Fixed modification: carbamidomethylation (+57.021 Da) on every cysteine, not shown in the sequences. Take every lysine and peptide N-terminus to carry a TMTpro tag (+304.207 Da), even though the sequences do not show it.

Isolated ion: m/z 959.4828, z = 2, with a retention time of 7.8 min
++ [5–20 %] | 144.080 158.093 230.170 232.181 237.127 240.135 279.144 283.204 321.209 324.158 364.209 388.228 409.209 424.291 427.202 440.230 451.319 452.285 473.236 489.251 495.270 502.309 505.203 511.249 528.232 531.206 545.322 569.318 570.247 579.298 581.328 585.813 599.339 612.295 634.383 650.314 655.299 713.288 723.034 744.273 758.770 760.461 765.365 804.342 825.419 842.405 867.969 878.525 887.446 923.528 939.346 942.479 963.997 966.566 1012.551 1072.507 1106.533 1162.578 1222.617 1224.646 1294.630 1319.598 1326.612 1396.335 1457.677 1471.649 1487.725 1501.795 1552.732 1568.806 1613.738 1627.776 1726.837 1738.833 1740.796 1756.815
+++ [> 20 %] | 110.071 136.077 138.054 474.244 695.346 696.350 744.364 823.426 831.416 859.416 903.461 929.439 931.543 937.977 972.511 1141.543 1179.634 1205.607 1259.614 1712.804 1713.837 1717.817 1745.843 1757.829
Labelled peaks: 696.350 b3, 859.416 b4, 744.364 y6-NH3, 929.439 y8-NH3, 136.077 immonium Y, 1205.607 y10-NH3, 972.511 b5, 388.228 y3, 1222.617 y10, 581.328 b2, 1726.837 b12-NH3, 473.236 internal-ESR(cit)V, 452.285 b1, 545.322 y4, 158.093 y1-NH3, 424.291 a1
Match: FEDYLNAESR(cit)VNR
Est. probability: 0.60
Could also be: FEDYLNAESRVN(deam)R (0.20)
Species: Homo sapiens

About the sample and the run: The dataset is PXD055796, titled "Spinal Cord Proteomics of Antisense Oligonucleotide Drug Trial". Source species: Homo sapiens. Sample details: run type: fraction series; material: spinal cord tissue; extract: high-pH reversed-phase peptide fraction; fraction: 62. Digestion protease: trypsin. Mass spectrometer: Orbitrap Astral. Fragmentation method: HCD.